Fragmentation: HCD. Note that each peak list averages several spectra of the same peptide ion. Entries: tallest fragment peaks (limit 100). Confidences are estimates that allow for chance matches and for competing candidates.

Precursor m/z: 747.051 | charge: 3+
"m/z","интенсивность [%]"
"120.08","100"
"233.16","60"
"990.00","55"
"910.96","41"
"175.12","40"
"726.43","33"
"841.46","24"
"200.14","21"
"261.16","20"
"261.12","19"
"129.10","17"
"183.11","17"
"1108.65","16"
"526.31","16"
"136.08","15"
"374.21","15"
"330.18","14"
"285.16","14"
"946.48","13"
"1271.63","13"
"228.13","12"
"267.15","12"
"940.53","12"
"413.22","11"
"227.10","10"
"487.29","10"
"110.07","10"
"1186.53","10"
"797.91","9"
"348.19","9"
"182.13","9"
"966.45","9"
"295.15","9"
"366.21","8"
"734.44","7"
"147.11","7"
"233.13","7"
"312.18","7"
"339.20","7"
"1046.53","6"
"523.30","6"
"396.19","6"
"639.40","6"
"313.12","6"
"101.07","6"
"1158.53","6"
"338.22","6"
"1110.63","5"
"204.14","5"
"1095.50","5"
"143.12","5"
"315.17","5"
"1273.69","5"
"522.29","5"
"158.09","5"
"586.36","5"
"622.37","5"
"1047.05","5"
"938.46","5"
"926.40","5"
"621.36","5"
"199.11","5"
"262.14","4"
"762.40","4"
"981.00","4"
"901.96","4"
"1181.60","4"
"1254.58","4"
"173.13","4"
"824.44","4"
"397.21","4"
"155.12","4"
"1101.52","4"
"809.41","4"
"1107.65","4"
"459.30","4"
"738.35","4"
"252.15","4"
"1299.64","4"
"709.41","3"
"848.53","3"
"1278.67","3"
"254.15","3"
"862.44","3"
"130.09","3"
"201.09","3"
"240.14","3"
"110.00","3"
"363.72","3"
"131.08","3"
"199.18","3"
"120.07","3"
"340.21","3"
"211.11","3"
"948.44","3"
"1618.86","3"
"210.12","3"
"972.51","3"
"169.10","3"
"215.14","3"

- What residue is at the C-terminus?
  Arginine (R)

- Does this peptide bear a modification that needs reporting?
  Yes. To report: a sodium ion in place of a proton on E9.

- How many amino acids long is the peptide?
  It has 20 residues.

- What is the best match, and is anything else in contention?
  - FLSAPEAVEYGLVDSILTHR and a sodium ion in place of a proton (+21.982 Da), position not fixed by the fragments (very high, 99%)

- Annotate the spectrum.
  immonium H (110.07), immonium F (120.08), immonium Y (136.08), y1-NH3 (158.09), internal AP (169.10), y1 (175.12), internal PE-CO (199.11), internal EA (201.09), internal LT (215.14), internal PE (227.10), a2 (233.16), b2 (261.16), y2-NH3 (295.15), y2 (312.18), b3-H2O (330.18), b3 (348.19), y6++ (363.72), y3-NH3 (396.19), internal PEAV (397.21), y3 (413.22), y4 (526.31), y5-NH3 (622.37), y5 (639.40), y6-NH3 (709.41), y6 (726.43), y13++ (762.40), y14++ (797.91), y7-NH3 (824.44), y7 (841.46), y15++ (862.44), y16-H2O++ (901.96), y16++ (910.96), a9 (938.46), y8 (940.53), y17++ (946.48), b9-H2O (948.44), b9 (966.45), y18-H2O++ (981.00), y18++ (990.00), y19++ (1046.53), y19++ isotope (1047.05), y10 (1110.63), a11 (1158.53), b11 (1186.53), a12 (1271.63), y11 (1273.69), b12 (1299.64)

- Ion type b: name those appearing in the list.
  b2, b3, b9, b11 and b12.

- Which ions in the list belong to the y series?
  y1, y2, y3, y4, y5, y6, y7, y8, y10, y11, y13, y14, y15, y16, y17, y18 and y19.

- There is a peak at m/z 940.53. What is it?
  m/z 940.53 represents y8, namely the last 8 residues (VDSILTHR), charge 1+.